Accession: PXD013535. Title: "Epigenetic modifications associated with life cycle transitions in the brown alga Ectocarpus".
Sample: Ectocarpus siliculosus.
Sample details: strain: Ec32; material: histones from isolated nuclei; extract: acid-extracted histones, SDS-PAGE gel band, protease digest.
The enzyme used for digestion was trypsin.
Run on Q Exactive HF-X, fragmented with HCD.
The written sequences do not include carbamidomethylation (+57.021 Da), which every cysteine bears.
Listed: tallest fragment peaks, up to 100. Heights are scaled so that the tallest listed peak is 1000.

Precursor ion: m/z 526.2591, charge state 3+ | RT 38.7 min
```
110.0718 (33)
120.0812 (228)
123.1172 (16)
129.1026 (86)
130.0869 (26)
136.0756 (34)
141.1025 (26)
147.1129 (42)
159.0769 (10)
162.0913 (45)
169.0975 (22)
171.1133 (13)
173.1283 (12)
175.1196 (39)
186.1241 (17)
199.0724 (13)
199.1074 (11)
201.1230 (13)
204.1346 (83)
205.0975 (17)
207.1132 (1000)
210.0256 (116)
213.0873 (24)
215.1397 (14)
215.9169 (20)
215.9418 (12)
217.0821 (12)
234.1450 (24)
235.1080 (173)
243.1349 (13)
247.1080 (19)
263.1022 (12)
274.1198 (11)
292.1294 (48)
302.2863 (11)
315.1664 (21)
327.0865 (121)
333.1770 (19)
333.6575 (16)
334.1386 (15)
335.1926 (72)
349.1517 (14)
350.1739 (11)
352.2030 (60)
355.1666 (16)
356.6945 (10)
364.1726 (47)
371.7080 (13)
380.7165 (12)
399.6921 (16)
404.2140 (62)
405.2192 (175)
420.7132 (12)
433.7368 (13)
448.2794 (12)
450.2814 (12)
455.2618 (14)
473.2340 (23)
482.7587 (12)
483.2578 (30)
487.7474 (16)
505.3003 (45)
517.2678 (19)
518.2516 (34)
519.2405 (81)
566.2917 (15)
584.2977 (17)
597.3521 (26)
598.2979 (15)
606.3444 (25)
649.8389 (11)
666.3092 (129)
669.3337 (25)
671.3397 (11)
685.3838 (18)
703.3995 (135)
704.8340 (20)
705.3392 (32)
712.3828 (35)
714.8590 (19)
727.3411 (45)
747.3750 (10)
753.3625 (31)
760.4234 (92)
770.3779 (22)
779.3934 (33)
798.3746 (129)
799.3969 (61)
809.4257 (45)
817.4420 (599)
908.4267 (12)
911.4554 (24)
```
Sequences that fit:
#1 APARDGTEIFDAEGK (prob. 99%)
Molecular formula: C67H105N19O25; Monoisotopic mass: 1575.7529 Da; Explained intensity: 25%; Bond coverage: 10 of 14; Taxon: Ectocarpus siliculosus
Peak assignments:
ion	m/z
y1+	147.1129
y2+	204.1346
y3+	333.1770
y4+	404.2140
y5+	519.2405
y6+	666.3092
y6++	333.6575
y7+	779.3934
y8+	908.4267
y13++	704.8340
y14++	753.3625
b2+	169.0975
b7+	669.3337
b8+	798.3746
b8++	399.6921
b9+	911.4554
y1-H2O+	129.1026
y1-NH3+	130.0869
y2-H2O+	186.1241
y3-H2O+	315.1664
a2+	141.1025
a8+	770.3779
FDA internal	334.1386
PARDGT internal	598.2979
Imm-F	120.0812
y13++ 13C	705.3392